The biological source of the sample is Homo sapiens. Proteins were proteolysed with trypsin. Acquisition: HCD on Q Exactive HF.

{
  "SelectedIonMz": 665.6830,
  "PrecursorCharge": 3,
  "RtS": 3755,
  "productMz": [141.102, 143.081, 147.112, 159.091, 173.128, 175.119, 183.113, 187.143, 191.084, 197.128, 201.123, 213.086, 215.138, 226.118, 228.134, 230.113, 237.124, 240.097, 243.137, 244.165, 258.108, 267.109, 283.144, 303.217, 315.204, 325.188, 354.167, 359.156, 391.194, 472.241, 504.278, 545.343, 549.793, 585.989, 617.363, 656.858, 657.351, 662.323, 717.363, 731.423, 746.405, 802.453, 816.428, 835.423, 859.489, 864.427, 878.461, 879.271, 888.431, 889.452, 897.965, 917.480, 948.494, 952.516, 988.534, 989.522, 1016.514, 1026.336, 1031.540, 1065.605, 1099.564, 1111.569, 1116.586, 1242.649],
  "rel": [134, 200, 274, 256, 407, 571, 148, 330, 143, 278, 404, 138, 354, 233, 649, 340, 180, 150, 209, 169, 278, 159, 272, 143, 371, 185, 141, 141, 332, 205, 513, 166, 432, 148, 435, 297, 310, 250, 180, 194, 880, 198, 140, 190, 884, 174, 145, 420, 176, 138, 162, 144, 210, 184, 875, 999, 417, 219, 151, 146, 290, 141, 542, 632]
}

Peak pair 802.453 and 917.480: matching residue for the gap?
The gap is 115.027, which matches aspartate (D), residue mass 115.027.

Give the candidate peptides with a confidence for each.
VTYFNKPDIDAWELRK (confident, 99%)

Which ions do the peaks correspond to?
{"147.112": "y_1", "159.091": "imm W", "173.128": "a_2", "183.113": "b_2-H2O", "201.123": "b_2", "303.217": "y_2", "545.343": "y_4", "731.423": "y_5", "802.453": "y_6", "816.428": "y_13(2+)", "889.452": "y_14-NH3(2+)", "897.965": "y_14(2+)", "917.480": "y_7", "948.494": "y_15(2+)", "1242.649": "y_10"}